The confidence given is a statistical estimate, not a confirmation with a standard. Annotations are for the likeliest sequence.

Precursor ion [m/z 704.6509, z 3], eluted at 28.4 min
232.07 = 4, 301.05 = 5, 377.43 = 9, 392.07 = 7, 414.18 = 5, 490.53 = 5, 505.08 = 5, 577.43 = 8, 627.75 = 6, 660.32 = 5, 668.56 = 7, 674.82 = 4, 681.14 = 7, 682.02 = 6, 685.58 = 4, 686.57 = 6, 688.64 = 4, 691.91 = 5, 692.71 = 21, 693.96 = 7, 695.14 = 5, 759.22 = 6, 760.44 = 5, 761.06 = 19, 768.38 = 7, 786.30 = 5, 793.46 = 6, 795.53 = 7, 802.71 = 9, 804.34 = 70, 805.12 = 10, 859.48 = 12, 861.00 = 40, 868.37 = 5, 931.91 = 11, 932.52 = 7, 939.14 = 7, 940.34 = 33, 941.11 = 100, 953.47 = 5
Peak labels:
232.07 b2
377.43 y3
392.07 b3
490.53 y4
505.08 b4
577.43 y5
660.32 b12++
761.06 y14++
768.38 b14++
793.46 y7
802.71 b15-H2O++
804.34 y15++
859.48 b16-H2O++
861.00 y16++
868.37 b16++
931.91 y17-H2O++
941.11 y17++
953.47 y8
Proposed peptides:
1. AC[Carbamidomethyl]C[Carbamidomethyl]ISTGGHSQC[Carbamidomethyl]SESLPVR[Label:13C(6)]: confident
Mass error: +0.9 ppm
Share of listed intensity explained: 65%
Neutral mass: 2110.931 Da
Residues whose order the peaks leave open: A1-C2, T6-Q11, S13-E14, P17-R19

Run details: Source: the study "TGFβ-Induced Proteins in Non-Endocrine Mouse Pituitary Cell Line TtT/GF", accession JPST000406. Sampled organism(s): Mus musculus. Sample details: strain: TtT/GF; material: cultured cells; silac mix: vehicle (light) and TGFβ (heavy); fraction: fraction 16. enzyme=trypsin. MS instrument: LTQ Orbitrap. Fragment masses are of low resolution, good to about 0.5 m/z.